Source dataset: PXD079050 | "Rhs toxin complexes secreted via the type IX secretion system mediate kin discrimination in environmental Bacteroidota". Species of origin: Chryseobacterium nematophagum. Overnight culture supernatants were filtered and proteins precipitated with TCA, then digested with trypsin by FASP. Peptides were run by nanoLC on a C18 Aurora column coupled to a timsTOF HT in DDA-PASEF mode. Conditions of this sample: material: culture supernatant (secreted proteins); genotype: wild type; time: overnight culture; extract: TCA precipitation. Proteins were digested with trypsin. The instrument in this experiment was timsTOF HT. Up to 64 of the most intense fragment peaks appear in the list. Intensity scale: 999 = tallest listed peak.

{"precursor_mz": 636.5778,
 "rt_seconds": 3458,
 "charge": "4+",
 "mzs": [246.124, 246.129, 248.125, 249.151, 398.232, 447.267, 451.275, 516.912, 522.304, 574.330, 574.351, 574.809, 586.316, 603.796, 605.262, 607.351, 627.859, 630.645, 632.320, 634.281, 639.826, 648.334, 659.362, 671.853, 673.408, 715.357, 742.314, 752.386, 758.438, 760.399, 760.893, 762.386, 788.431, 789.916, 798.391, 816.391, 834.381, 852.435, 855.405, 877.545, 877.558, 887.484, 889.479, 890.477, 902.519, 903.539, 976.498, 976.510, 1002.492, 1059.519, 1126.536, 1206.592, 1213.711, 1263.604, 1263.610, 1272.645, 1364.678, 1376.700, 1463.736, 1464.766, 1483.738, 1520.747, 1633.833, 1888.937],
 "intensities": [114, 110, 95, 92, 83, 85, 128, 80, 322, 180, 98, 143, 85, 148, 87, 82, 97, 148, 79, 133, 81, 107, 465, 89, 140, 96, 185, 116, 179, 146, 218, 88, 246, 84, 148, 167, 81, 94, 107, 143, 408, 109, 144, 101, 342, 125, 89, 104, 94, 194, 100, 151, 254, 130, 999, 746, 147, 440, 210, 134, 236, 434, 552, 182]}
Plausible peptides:
1. IYDANGLSLLTSFATSTDVAEAKR - very likely, 90%
Formula: C111H179N29O39
Calculated monoisotopic mass: 2542.2915 Da
Error: -3.7 ppm
Explained intensity: 19%
Measured neutral mass: 2542.282 Da
Order not shown by the fragments: I1-G6, L7-L10, T11-S12, A14-T15, A20-R24
Marked peaks:
788.431: y7
1483.738: y14
574.330: y5
816.391: b8-H2O
1206.592: y23-H2O^2
1364.678: y13-H2O
889.479: y8
574.809: y11^2
673.408: y6
634.281: b6
648.334: y12^2
976.510: y9
890.477: y17-NH3^2
789.916: y15-H2O^2
639.826: y12-NH3^2
632.320: p-NH3^4